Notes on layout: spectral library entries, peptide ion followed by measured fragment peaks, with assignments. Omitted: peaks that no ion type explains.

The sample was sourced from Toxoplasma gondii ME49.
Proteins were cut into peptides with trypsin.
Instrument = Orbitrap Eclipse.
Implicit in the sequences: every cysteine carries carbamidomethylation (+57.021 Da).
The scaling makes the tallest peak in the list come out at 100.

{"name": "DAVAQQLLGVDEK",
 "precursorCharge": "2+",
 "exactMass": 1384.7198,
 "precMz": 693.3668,
 "x": [1100.592,547.272,187.071,286.139,660.356,773.439,391.182,884.469,901.497,1029.554,1012.529,159.076,258.144,276.155,357.176,200.102,129.102,506.277,171.113,328.161,883.486,726.371,147.112,1011.541,1199.652,613.296,441.246,490.248,1083.564,485.237,101.070,143.117,257.125],
 "RelativeIntensity": [100.00,83.01,69.48,63.38,53.12,53.08,40.80,39.65,37.92,33.42,30.52,22.67,22.49,21.47,15.88,12.12,11.96,11.93,11.35,11.33,10.78,10.09,9.84,9.61,8.36,8.05,7.17,6.92,6.80,6.45,6.29,6.27,5.99],
 "annotation": ["y10","y5","b2","b3","y6","y7","y3","y8-NH3","y8","y9","y9-NH3","a2","a3","y2","b4","int(AQ)","y1-H2O","y9-H2O²⁺","int(AV)","int(AQQ)","y8-H2O","b7","y1","y9-H2O","y11","b6","int(AQQL)","y4","y10-NH3","b5","imm(Q)","int(AV-CO)","int(QQ)"]}
P(correct): 99%